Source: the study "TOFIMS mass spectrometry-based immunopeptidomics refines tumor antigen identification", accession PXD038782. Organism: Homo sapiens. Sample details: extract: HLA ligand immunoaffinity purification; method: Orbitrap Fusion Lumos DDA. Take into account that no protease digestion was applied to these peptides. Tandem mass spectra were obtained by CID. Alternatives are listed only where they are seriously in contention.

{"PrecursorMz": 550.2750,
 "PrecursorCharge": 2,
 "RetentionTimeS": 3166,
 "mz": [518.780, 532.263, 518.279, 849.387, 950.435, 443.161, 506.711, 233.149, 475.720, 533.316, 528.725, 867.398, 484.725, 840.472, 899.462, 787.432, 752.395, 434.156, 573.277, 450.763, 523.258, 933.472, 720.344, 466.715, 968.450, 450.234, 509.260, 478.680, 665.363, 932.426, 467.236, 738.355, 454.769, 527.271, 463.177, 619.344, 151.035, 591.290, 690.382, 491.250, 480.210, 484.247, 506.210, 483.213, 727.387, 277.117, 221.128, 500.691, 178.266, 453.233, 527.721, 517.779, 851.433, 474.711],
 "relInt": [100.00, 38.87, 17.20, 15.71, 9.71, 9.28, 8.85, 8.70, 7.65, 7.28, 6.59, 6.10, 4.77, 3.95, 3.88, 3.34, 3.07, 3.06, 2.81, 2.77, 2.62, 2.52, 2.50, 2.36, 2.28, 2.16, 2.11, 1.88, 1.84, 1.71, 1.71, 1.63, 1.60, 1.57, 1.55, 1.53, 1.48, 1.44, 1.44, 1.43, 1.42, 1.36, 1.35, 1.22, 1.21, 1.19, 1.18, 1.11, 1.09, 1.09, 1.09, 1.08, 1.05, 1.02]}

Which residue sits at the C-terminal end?
Leucine or isoleucine, i.e. L/I.

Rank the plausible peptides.
EAFSRFETI
Confidence: very strong, 99%

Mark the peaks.
849.387: b7-H2O, 950.435: b8-H2O, 233.149: y2, 475.720: b8-H2O²⁺, 867.398: b7, 484.725: b8²⁺, 899.462: y7, 752.395: y6, 573.277: b5-H2O, 720.344: b6-H2O, 968.450: b8, 450.234: y7²⁺, 509.260: y4, 665.363: y5, 738.355: b6, 591.290: b5, 491.250: y4-H2O

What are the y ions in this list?
y2, y4, y5, y6 and y7.